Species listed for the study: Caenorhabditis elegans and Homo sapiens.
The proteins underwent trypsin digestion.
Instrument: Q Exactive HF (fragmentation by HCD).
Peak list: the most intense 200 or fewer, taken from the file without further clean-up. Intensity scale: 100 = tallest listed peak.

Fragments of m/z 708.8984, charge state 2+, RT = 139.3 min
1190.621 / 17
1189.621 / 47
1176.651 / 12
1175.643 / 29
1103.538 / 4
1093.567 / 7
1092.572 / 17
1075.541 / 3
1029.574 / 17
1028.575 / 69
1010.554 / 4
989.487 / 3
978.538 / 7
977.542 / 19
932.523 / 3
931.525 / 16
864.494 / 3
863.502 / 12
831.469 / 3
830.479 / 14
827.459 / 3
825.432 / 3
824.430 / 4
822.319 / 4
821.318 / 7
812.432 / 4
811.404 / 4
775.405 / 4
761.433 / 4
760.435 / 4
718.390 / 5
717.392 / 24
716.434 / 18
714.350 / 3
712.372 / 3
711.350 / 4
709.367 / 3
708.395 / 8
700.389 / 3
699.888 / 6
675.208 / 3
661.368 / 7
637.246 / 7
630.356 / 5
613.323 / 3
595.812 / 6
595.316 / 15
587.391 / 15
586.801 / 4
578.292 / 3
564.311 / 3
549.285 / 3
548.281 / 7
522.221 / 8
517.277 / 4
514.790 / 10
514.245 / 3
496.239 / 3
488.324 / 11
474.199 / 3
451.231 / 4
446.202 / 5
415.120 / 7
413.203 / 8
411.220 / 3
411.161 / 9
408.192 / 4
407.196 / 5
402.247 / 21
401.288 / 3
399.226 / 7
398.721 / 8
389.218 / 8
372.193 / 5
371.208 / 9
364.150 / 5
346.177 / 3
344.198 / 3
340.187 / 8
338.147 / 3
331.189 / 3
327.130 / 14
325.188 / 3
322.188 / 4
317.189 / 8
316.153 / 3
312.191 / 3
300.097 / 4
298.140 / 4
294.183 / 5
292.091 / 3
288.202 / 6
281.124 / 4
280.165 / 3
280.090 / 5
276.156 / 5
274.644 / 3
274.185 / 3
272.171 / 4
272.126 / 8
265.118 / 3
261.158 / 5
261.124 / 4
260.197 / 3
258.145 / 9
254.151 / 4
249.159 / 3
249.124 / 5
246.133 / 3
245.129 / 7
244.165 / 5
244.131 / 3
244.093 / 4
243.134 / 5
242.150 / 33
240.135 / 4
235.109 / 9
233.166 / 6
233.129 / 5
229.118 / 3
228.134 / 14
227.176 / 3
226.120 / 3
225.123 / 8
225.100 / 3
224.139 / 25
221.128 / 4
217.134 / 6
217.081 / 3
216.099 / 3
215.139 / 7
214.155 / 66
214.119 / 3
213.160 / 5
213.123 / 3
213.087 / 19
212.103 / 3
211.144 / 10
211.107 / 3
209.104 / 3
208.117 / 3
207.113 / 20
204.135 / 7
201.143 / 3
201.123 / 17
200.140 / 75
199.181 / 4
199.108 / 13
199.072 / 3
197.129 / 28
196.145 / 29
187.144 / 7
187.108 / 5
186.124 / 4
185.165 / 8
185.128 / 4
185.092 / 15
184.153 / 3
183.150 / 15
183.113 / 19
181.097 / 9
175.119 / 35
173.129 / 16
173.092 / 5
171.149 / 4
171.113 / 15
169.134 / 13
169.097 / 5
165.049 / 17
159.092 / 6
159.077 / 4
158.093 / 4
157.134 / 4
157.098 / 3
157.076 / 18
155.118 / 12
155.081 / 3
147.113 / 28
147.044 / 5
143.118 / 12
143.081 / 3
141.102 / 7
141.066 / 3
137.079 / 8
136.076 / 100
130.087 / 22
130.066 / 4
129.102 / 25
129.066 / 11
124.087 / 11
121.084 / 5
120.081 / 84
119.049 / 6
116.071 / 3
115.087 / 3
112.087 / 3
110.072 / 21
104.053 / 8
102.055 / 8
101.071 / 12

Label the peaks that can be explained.
175.119 y1 +R, 274.185 y2 +V, 402.247 y3 +Q, 517.277 y4 +D, 630.356 y5 +I, 717.392 y6 +S, 830.479 y7 +L, 931.525 y8 +T, 1028.575 y9 +P, 514.790 y9++, 1175.643 y10 +F, 242.150 b2 +QI, 389.218 b3 +F, 158.093 y1-NH3, 613.323 y5-NH3, 1010.554 y9-H2O, 224.139 b2-H2O, 225.123 b2-NH3, 371.208 b3-H2O, 372.193 b3-NH3, 101.071 a1, 214.155 a2, 699.888 p-H2O++, 294.183 int(PTL-H2O), 298.140 int(SID-H2O), 312.191 int(PTL), 316.153 int(SID), 346.177 int(FPT), 399.226 int(PTLS), 112.087 imm. R-NH3, 120.081 imm. F, 121.084 imm. F isotope, 700.389 p-H2O++ isotope, 718.390 y6 isotope, 932.523 y8 isotope, 1029.574 y9 isotope, 1176.651 y10 isotope

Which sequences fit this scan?
QIFPTLSIDQVR - 0.99

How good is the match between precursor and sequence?
Theoretical m/z 708.8959; mass error +3.5 ppm.

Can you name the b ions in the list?
b2 and b3.

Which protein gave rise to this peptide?
B3/B4 tRNA-binding domain-containing protein (CELE_Y54E10A.6, Q9N3F2, Caenorhabditis elegans), residues 471 to 482.